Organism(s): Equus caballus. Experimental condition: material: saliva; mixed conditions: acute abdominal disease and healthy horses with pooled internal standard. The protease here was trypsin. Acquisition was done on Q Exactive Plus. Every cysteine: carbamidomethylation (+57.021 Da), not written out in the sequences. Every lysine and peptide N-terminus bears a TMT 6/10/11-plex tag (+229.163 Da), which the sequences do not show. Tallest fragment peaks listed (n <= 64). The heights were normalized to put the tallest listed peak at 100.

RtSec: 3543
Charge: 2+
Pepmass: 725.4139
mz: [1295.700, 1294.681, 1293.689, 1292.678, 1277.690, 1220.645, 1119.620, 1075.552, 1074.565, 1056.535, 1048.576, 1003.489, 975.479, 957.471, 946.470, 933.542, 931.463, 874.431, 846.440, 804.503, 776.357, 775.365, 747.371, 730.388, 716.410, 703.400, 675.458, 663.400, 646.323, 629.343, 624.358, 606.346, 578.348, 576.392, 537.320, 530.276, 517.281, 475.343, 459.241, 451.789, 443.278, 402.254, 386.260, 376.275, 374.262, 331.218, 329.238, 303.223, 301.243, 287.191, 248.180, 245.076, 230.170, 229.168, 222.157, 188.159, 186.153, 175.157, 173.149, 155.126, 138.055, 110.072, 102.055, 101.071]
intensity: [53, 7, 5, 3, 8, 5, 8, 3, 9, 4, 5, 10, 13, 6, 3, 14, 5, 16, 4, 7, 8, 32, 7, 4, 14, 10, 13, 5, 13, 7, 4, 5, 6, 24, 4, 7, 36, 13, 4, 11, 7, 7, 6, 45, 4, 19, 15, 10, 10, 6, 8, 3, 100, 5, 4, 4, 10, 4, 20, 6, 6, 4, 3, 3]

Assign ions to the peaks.
376.275 is y1 +K, 475.343 is y2 +V, 576.392 is y3 +T, 675.458 is y4 +V, 804.503 is y5 +E, 933.542 is y6 +E, 1048.576 is y7 +D, 1119.620 is y8 +A, 331.218 is b1 +T, 402.254 is b2 +A, 517.281 is b3 +D, 646.323 is b4 +E, 775.365 is b5 +E, 874.431 is b6 +V, 975.479 is b7 +T, 957.471 is b7-H2O, 1056.535 is b8-H2O, 303.223 is a1, 374.262 is a2, 747.371 is a5, 846.440 is a6, 716.410 is precursor-H2O++, 245.076 is internal-DE, 102.055 is imm. E, 230.170 is tag ion

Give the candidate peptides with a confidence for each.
{"TADEEVTVK": "99%"}

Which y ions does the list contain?
y1, y2, y3, y4, y5, y6, y7 and y8.